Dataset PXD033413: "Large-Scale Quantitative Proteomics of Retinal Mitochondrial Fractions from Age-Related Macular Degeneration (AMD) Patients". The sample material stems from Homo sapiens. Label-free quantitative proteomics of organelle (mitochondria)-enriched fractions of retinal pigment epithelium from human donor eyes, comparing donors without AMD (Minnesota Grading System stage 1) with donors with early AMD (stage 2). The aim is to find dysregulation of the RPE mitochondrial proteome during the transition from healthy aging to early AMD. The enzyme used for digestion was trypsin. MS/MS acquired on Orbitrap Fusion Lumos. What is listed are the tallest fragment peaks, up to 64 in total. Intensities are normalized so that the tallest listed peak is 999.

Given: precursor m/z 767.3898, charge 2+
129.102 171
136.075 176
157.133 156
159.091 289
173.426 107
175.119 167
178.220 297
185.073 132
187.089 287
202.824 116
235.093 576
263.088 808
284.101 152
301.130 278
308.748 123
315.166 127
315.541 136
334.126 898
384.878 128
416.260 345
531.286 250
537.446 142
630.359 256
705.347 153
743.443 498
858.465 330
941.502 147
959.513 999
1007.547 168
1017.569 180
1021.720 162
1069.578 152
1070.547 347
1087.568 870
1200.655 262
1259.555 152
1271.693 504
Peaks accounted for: 175.119 y_1 +R, 416.260 y_3 +LQ, 531.286 y_4 +D, 630.359 y_5 +V, 743.443 y_6 +I, 858.465 y_7 +D, 959.513 y_8 +T, 1087.568 y_9 +Q, 1200.655 y_10 +L, 1271.693 y_11 +A, 263.088 b_2 +MM, 334.126 b_3 +A, 941.502 y_8-H2O, 1070.547 y_9-NH3, 235.093 a_2
Rank 1: MMALQTDIVDLQR
Est. probability: 99%
Mods: none
Molecular formula: C64H112N18O21S2
Theoretical neutral mass: 1532.7691 Da
Error: -2.6 ppm
Explained intensity: 66%
Organism: Homo sapiens
Measured neutral mass: 1532.765 Da
Order not fixed by the main ion series: L11-Q12